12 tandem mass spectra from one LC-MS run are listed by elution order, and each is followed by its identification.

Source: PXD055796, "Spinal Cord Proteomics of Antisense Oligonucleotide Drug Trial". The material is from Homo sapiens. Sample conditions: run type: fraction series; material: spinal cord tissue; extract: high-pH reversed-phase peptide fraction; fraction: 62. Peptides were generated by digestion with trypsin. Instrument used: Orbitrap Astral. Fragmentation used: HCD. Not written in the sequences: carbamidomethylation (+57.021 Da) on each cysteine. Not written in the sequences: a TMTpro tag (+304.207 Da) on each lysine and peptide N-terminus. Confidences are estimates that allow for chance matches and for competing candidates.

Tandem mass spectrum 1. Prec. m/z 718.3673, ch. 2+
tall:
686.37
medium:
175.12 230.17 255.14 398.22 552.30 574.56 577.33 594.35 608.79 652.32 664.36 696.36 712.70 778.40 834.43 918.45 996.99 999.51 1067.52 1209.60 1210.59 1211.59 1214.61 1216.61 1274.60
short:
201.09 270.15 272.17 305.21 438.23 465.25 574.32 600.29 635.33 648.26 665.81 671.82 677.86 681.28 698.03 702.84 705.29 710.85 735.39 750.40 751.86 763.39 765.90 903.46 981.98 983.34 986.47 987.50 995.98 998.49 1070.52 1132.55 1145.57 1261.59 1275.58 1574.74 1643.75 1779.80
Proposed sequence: SANSNPAM(ox)APR (90%)
Explained intensity: 26%; Bond coverage: 5 of 10; Protein match: Somatostatin (SST, P61278); Order not fixed by the main ion series: S1-N3, P6-A9
Interpreted peaks: 175.12 y1; 255.14 y2-NH3; 272.17 y2; 305.21 intact tag; 577.33 b3; 664.36 b4; 686.37 p-CH4SO²⁺; 750.40 a5; 778.40 b5

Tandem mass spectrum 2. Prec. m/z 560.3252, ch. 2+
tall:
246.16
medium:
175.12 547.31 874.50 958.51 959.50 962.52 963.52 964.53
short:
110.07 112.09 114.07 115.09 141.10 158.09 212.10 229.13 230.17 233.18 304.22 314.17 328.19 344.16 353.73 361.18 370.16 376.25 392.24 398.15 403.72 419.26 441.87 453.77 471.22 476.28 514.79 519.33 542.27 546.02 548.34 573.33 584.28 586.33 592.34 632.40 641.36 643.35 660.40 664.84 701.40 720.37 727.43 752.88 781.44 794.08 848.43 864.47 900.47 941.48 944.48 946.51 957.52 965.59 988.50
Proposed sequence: NGALVDAR (99%)
Explained intensity: 55%; Bond coverage: 7 of 7; Protein match: Ankyrin-2 (ANK2, Q01484); Order not fixed by the main ion series: none
Interpreted peaks: 112.09 Imm-R-NH3; 158.09 y1-NH3; 175.12 y1; 229.13 y2-NH3; 246.16 y2; 314.17 y6-NH3²⁺; 328.19 LVD internal; 344.16 y3-NH3; 361.18 y3; 419.26 b1; 476.28 b2; 547.31 b3; 573.33 y5; 632.40 a4; 660.40 b4; 701.40 y7; 874.50 b6

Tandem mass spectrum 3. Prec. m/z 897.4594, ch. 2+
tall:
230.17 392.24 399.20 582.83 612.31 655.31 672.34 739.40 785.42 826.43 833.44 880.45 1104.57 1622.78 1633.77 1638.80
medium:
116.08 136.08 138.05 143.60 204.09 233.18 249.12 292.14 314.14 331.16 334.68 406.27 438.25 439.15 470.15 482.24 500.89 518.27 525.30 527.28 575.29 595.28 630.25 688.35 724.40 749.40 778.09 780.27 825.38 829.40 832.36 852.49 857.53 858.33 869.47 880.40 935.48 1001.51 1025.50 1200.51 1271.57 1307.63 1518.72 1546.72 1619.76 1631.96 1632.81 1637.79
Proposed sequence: SISCQEIPGQQSR (99%)
Explained intensity: 22%; Bond coverage: 5 of 12; Protein match: Properdin (CFP, P27918); Order not fixed by the main ion series: I2-Q5, G9-R13
Interpreted peaks: 392.24 b1; 575.29 y5; 655.31 y6-NH3; 672.34 y6; 785.42 y7; 880.45 b5; 1025.50 y9-NH3; 1104.57 b7-H2O; 1271.57 y11-H2O

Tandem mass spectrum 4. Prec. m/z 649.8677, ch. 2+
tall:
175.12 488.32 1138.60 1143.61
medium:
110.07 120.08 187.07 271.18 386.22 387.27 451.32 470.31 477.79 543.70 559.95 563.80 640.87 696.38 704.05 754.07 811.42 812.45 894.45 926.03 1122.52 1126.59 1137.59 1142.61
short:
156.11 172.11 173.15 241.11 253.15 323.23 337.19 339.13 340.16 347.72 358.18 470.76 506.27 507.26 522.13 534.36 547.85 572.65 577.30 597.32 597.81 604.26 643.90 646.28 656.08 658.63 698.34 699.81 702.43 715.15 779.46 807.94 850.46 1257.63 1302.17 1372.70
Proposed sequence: YEVDTVLR (99%)
Explained intensity: 30%; Bond coverage: 5 of 7; Protein match: Brevican core protein (BCAN, Q96GW7); Order not fixed by the main ion series: Y1-E2, V6-L7
Interpreted peaks: 175.12 y1; 271.18 y2-NH3; 387.27 y3; 470.31 y4-H2O; 488.32 y4; 597.32 b2; 640.87 p-H2O²⁺; 696.38 b3; 811.42 b4; 894.45 b5-H2O

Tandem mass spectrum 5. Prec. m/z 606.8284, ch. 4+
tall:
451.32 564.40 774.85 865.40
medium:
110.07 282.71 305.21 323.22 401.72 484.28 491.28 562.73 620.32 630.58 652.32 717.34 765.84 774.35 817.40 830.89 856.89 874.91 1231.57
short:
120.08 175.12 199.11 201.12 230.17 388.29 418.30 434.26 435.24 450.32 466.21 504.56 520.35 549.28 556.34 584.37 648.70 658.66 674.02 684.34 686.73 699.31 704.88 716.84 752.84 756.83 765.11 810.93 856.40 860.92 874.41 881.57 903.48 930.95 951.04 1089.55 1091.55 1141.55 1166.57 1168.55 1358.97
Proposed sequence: EGEVTTMNHEDLSLLK (99%)
Explained intensity: 55%; Bond coverage: 11 of 15; Protein match: ATP-dependent RNA helicase SUPV3L1, mitochondrial (SUPV3L1, Q8IYB8); Order not fixed by the main ion series: V4-N8
Interpreted peaks: 110.07 Imm-H; 201.12 VT internal; 282.71 y2²⁺; 305.21 intact tag; 434.26 b1; 451.32 y1; 491.28 b2; 564.40 y2; 620.32 b3; 652.32 b9²⁺; 716.84 b10²⁺; 717.34 b10²⁺+i; 765.84 b11-NH3²⁺; 774.35 b11²⁺; 774.85 b11²⁺+i; 830.89 b12²⁺; 865.40 b13-H2O²⁺; 874.41 b13²⁺; 903.48 b6-H2O; 930.95 b14²⁺; 1166.57 b8

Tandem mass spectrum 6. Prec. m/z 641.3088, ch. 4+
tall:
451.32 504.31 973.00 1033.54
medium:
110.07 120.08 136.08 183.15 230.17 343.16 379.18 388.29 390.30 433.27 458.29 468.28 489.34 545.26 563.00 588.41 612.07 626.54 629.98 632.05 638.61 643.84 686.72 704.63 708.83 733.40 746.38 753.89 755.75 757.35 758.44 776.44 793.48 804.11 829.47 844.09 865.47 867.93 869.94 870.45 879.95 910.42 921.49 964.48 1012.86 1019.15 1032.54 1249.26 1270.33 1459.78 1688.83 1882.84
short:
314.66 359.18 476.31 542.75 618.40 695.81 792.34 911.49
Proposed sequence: YCELCADGYFGDAVDAK (90%)
Explained intensity: 15%; Bond coverage: 4 of 16; Protein match: Laminin subunit alpha-2 (LAMA2, P24043); Order not fixed by the main ion series: C2-E3, C5-A16
Interpreted peaks: 120.08 Imm-F; 136.08 Imm-Y; 451.32 y1; 468.28 b1; 757.35 b3; 870.45 b4

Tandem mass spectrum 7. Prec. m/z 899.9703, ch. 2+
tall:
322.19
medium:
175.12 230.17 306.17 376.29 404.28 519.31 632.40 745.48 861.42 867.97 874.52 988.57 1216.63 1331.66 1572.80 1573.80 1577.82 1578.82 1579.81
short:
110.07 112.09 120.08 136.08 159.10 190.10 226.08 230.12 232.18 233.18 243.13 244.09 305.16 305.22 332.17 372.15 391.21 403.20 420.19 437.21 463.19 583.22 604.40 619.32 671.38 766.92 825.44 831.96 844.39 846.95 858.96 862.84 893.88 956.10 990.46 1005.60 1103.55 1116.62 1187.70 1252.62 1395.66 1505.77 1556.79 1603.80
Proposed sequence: VDIIENQVM(ox)DFR (99%)
Explained intensity: 60%; Bond coverage: 10 of 11; Protein match: Glutathione S-transferase Mu 3 (GSTM3, P21266); Order not fixed by the main ion series: V8-M9
Interpreted peaks: 112.09 Imm-R-NH3; 120.08 Imm-F; 175.12 y1; 226.08 EN-H2O internal; 243.13 IE internal; 244.09 EN internal; 305.16 y2-NH3; 322.19 y2; 372.15 ENQ internal; 376.29 a1; 404.28 b1; 420.19 y3-NH3; 437.21 y3; 519.31 b2; 604.40 a3; 619.32 y5-CH4SO; 632.40 b3; 745.48 b4; 861.42 y7-CH4SO; 867.97 p-CH4SO²⁺; 874.52 b5; 988.57 b6; 990.46 y8-CH4SO; 1103.55 y9-CH4SO; 1116.62 b7; 1216.63 y10-CH4SO; 1331.66 y11-CH4SO; 1395.66 y11

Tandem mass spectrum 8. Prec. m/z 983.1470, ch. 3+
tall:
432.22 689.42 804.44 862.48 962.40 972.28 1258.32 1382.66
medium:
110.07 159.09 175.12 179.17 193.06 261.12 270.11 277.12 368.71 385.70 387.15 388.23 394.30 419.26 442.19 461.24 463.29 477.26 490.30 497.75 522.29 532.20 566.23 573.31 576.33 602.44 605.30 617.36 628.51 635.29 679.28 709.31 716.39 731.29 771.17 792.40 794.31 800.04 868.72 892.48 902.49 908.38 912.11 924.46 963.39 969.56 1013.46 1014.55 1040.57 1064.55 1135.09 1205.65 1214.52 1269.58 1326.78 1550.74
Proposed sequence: GDVIDPYVCIEIHGIPADCSEQR (99%)
Explained intensity: 28%; Bond coverage: 12 of 22; Protein match: Inactive phospholipase C-like protein 1 (PLCL1, Q15111); Order not fixed by the main ion series: G1-D2, P6-Y7, V8-E11, H13-I15, P16-A17, C19-S20, E21-Q22
Interpreted peaks: 110.07 Imm-H; 175.12 y1; 432.22 y3; 477.26 b2; 576.33 b3; 635.29 y11²⁺; 679.28 y5; 689.42 b4; 794.31 y6; 804.44 b5; 962.40 y8; 1064.55 b7; 1135.09 b18²⁺; 1269.58 y11; 1382.66 y12

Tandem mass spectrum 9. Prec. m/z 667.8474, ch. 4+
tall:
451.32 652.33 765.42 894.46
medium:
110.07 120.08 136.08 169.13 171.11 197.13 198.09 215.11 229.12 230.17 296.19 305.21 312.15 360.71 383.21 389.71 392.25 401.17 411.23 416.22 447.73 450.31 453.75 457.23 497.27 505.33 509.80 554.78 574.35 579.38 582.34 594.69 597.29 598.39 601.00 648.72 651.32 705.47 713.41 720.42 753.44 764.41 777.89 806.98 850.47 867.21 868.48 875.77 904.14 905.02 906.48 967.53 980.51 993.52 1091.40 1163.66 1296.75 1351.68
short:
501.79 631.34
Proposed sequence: SLSQEGVAVEIMDYEDFK (90%)
Explained intensity: 23%; Bond coverage: 7 of 17; Protein match: DNA dC->dU-editing enzyme APOBEC-3C (APOBEC3C, Q9NRW3); Order not fixed by the main ion series: S3-Q4, E5-G6, V7-E15
Interpreted peaks: 120.08 Imm-F; 136.08 Imm-Y; 305.21 intact tag; 392.25 b1; 451.32 y1; 505.33 b2; 574.35 b3-H2O; 598.39 y2; 713.41 y3; 720.42 b4; 906.48 b6

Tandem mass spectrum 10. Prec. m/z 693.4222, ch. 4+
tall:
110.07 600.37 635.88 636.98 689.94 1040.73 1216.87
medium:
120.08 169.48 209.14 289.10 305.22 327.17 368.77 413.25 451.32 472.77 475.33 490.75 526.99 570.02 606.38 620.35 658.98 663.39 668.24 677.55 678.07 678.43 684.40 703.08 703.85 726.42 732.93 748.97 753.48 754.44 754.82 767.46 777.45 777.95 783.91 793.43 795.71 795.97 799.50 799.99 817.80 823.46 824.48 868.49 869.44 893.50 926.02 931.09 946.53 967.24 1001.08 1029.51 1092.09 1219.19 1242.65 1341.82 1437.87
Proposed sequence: KFSLDALITHVLPFEK (90%)
Explained intensity: 25%; Bond coverage: 6 of 15; Order not fixed by the main ion series: K1-D5, H10-L12, P13-E15
Interpreted peaks: 110.07 Imm-H; 120.08 Imm-F; 305.22 intact tag; 451.32 y1; 600.37 b5²⁺; 635.88 b6²⁺; 748.97 b8²⁺; 799.50 b9²⁺; 824.48 y4

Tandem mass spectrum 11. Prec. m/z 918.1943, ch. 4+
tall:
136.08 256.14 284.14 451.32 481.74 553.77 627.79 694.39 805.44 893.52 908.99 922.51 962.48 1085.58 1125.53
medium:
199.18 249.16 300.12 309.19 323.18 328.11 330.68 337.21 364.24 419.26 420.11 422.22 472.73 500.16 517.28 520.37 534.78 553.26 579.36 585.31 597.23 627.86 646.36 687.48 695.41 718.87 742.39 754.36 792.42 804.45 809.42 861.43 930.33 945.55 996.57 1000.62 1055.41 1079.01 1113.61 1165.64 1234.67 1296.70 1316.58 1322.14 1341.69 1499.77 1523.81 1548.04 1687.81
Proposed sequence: NPETDTYILFNPWCEDDAVYLDNEK (90%)
Explained intensity: 25%; Bond coverage: 8 of 24; Protein match: Coagulation factor XIII A chain (F13A1, P00488); Order not fixed by the main ion series: P2-D5, I8-V19, D22-E24
Interpreted peaks: 136.08 Imm-Y; 419.26 b1; 451.32 y1; 534.78 y6-NH3²⁺; 792.42 y4-NH3; 809.42 y4; 861.43 b5; 922.51 y5; 962.48 b6; 1085.58 y6; 1125.53 b7

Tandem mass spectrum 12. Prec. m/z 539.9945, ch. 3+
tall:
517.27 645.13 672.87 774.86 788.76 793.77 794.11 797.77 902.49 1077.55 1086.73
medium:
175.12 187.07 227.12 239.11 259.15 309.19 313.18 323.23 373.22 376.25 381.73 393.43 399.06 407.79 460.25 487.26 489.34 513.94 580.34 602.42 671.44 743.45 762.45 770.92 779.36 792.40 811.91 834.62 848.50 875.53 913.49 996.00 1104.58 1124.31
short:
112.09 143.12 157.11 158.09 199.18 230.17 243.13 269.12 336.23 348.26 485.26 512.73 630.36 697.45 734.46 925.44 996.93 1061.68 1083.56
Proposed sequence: AILCLLLGGVER (90%)
Explained intensity: 15%; Bond coverage: 9 of 11; Protein match: DNA replication licensing factor MCM3 (MCM3, P25205); Order not fixed by the main ion series: G9-E11
Interpreted peaks: 112.09 Imm-R-NH3; 157.11 y1-H2O; 158.09 y1-NH3; 175.12 y1; 348.26 a1; 376.25 b1; 460.25 y4; 489.34 b2; 517.27 y5; 602.42 b3; 630.36 y6; 743.45 y7; 762.45 b4; 875.53 b5